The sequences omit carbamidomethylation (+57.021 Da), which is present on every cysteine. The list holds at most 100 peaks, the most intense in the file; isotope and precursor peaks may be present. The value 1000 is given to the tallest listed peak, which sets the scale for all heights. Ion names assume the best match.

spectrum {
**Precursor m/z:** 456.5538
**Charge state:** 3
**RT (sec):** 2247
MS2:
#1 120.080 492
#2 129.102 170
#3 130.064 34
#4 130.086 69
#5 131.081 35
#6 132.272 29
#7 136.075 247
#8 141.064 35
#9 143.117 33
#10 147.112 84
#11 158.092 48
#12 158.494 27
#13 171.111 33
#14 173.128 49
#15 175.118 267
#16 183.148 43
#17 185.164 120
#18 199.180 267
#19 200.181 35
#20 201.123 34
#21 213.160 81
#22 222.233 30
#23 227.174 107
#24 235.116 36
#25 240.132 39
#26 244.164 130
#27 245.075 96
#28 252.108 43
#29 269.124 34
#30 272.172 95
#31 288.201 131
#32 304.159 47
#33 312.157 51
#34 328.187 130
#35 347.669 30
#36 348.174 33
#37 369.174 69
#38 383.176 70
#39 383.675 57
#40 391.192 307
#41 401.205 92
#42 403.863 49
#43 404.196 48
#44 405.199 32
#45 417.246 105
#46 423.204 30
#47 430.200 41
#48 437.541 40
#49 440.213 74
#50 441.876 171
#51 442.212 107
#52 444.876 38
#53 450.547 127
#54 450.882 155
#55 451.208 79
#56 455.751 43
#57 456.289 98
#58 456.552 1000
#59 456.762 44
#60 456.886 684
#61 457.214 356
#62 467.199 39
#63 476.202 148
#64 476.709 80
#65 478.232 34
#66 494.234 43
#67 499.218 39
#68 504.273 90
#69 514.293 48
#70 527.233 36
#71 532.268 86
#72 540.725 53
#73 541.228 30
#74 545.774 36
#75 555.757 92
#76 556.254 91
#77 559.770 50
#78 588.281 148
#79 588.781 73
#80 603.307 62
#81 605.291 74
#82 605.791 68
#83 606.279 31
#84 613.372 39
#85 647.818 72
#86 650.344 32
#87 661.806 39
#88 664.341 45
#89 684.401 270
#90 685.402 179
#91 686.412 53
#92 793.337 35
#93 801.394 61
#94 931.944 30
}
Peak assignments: 175.118 y1, 288.201 y2, 417.246 y3, 532.268 y4, 603.307 y5, 499.218 y8^2+, 555.757 y9^2+, 605.291 y10^2+, 403.863 y10^3+, 158.092 y1-NH3, 141.064 b2-H2O, 240.132 b3-H2O, 131.081 a2, 450.547 precursor-H2O^3+, 450.882 precursor-NH3^3+, 456.552 precursor^3+, 404.196 y10^3+ isotope, 456.886 precursor^3+ isotope, 556.254 y9^2+ isotope, 605.791 y10^2+ isotope
Suggested sequence: GTVLIENADELR + a calcium ion in place of two protons (+37.947 Da) (site open)
Estimated confidence: 0.90
From protein: T-complex protein 1 subunit theta (cct-8, Q9N358) | Protein positions: 255-266 | Taxon: Caenorhabditis elegans

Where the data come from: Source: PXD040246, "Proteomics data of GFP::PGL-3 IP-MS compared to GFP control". The sample originates from Caenorhabditis elegans. Experimental condition: material: embryos; treatment: heat stress (26 °C); extract: GFP-Trap immunoprecipitation. Digestion protease: trypsin. Spectra from Orbitrap Exploris 480, fragmentation method HCD.